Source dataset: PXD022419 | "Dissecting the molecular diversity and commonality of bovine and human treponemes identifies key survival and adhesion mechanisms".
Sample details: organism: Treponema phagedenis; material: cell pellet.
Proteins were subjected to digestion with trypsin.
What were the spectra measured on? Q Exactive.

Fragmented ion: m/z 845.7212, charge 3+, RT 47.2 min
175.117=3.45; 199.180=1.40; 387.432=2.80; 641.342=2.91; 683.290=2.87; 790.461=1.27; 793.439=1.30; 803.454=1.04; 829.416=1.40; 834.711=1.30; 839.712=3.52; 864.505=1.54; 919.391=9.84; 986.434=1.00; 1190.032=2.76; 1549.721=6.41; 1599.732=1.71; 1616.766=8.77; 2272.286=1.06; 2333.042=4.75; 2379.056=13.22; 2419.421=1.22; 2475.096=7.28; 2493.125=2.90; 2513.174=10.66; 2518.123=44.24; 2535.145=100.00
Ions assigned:
  175.117 y1+ +R
  919.391 y8+
  986.434 y19++
  2379.056 y22+ +PYF
  1190.032 y22++
  790.461 b6+
  1616.766 b15+
  1599.732 b15-NH3+
  839.712 prec-H2O+++
  2535.145 prec+
Sequence: RPYFIIGNATTASSDGNNC[+57.0215]PAMR, carrying a sodium ion in place of a proton (+21.982 Da) at an undetermined site (possible)
Neutral mass: 2534.142 Da